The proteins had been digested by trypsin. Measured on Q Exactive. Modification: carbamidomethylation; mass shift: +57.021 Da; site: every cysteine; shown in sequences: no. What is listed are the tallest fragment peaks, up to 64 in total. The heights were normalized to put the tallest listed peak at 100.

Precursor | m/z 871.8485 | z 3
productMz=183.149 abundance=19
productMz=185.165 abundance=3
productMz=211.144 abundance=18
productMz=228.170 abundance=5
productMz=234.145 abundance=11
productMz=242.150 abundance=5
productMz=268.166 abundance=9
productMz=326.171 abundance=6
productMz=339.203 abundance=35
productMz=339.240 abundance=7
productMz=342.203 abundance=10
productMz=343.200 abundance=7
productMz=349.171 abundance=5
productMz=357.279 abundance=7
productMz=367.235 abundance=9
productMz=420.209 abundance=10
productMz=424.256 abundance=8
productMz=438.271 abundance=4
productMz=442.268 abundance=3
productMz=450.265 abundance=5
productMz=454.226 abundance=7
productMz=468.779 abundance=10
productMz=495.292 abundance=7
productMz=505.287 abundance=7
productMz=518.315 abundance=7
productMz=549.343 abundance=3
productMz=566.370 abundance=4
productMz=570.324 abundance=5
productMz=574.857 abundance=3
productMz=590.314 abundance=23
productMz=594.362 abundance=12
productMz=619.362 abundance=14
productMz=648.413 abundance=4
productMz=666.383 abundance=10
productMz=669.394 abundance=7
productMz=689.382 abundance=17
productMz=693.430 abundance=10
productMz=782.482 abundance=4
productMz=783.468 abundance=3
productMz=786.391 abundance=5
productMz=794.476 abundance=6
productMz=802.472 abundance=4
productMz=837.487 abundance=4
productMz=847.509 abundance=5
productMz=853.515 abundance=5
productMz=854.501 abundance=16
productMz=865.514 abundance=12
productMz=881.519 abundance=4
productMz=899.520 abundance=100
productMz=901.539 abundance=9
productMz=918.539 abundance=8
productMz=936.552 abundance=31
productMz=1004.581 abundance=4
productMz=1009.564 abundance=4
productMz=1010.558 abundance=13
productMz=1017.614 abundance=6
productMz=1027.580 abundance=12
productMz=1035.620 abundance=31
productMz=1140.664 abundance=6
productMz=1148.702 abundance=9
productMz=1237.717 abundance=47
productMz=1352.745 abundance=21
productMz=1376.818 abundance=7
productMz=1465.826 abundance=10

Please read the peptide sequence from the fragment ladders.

Precursor at m/z 871.8485 and 3+, hence neutral mass 2612.524 Da.

y series, C-terminal end first, starting from the mass of water plus a proton (19.018):
y2 234.145: +215.127 = a mass that would fit K + S
y3 349.171: +115.026 = D
y4 420.209: +71.038 = A
y6 590.314: +170.105 = a mass that would fit A + V, or G + L/I
y7 689.382: +99.068 = V
y8 802.472: +113.090 = L/I
y9 899.520: +97.048 = P
y10 1027.580: +128.060 = Q
y11 1140.664: +113.084 = L/I
y12 1237.717: +97.053 = P
y13 1352.745: +115.028 = D
y14 1465.826: +113.081 = L/I
Beyond the last y ion, up to the whole peptide (MH+): 1147.70 = a stretch of undetermined residues

From the N-terminus, the b series, with one proton (1.007) as its origin:
b(n) 268.166: +267.159 = a stretch of undetermined residues
b(n) 367.235: +99.069 = V
b(n) 424.256: +57.021 = G
b(n) 495.292: +71.036 = A
b(n) 594.362: +99.070 = V
b(n) 693.430: +99.068 = V
b(n) 794.476: +101.046 = T
b(n) 865.514: +71.038 = A
b(n) 936.552: +71.038 = A
b(n) 1035.620: +99.068 = V
b(n) 1148.702: +113.082 = L/I
b(n) 1376.818: +228.116 = a mass that would fit D + L/I, or E + V

These singly charged ions give only part of the sequence: [gap 267.159]VGAVVTAAVLLDPLQPLV[gap 170.105]AD[gap 215.127]. I and L are not distinguished.

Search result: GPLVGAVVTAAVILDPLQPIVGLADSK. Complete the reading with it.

- GPL: calculated 267.158, observed 267.159
- GL: calculated 170.106, observed 170.105
- SK: calculated 215.127, observed 215.127
Calculated mass 2612.515 Da; observed 2612.524 Da.

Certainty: 0.99
What each peak is:
y(2) 234.145
y(3) 349.171
y(4) 420.209
y(6) 590.314
y(7) 689.382
y(8) 802.472
y(9) 899.520
y(9) 2+ 450.265
y(10) 1027.580
y(11) 1140.664
y(12) 1237.717
y(12) 2+ 619.362
y(13) 1352.745
y(14) 1465.826
b(3) 268.166
b(4) 367.235
b(5) 424.256
b(6) 495.292
b(7) 594.362
b(8) 693.430
b(9) 794.476
b(10) 865.514
b(11) 936.552
b(12) 1035.620
b(13) 1148.702
b(15) 1376.818
y(10)-H2O 1009.564
y(10)-H2O 2+ 505.287
b(10)-H2O 847.509
b(11)-H2O 918.539
b(12)-H2O 1017.614
a(4) 339.240
a(7) 566.370
PL-CO internal 183.149
PL internal 211.144
LQ internal 242.150
LDP internal 326.171
PLQ internal 339.203
ILD internal 342.203
VTAA internal 343.200
QPIV internal 438.271
DPLQ internal 454.226
PLQPI internal 549.343
PLQPIV internal 648.413